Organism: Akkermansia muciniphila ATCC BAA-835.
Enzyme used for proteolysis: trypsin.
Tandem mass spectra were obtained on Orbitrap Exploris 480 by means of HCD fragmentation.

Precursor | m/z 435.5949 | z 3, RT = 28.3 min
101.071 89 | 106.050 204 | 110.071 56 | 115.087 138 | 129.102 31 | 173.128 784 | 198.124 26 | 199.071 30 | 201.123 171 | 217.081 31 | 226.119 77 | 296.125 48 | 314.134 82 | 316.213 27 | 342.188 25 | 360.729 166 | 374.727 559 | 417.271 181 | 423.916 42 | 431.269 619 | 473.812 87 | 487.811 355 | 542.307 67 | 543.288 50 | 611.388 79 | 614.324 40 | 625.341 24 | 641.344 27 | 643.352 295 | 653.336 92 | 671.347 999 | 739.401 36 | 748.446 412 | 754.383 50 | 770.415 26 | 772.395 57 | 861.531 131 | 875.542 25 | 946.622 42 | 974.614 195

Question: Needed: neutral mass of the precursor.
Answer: The m/z less the proton mass (1.00728), all multiplied by 3, is 1303.763 Da.

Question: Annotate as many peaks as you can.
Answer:
- b(7)(2+), 431.269
- b(6)(2+), 374.727
- b(6), 748.446
- b(8)(2+), 487.811
- y(1), 106.050
- b(8), 974.614
- b(7), 861.531
- Q immonium, 101.071
- y(3)-NH3, 314.134
- b(5), 611.388
- internal-PQ, 226.119
- H immonium, 110.071
- a(8), 946.622
- y(2)-NH3, 217.081
- internal-PQ-CO, 198.124

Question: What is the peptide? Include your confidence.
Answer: VLRIEHLLPQS
Assignment confidence: 99%

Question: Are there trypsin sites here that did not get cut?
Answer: 1 altogether: after R3.

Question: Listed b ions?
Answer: b5, b6, b7 and b8.

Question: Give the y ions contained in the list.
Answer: y1.